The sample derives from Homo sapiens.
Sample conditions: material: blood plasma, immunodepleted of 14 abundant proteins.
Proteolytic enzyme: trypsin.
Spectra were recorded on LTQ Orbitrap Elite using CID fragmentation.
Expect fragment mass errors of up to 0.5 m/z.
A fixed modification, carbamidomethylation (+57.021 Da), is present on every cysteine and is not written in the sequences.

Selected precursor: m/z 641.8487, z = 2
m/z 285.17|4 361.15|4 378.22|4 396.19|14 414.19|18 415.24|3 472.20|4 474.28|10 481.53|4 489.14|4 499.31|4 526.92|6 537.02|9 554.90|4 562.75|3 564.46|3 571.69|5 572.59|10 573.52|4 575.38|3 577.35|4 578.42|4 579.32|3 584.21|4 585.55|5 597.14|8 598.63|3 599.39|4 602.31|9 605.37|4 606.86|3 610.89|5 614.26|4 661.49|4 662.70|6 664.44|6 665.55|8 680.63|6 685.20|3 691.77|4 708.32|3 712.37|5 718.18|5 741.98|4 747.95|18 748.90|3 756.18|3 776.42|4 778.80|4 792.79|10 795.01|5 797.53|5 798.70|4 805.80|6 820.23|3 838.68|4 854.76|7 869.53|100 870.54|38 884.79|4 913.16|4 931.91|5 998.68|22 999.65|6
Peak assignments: 361.15 y2+, 474.28 y3+, 602.31 y4+, 869.53 y7+, 998.68 y8+, 285.17 b3+, 414.19 b4+, 396.19 b4-H2O+, 415.24 b4+ isotope, 870.54 y7+ isotope, 999.65 y8+ isotope
Shortlist:
1) [+27.9949]-AGKEPGLQIWR (confidence 0.60)
2) AGK[+27.9949]EPGLQIWR (confidence 0.30)
These differ only in where the modification sits.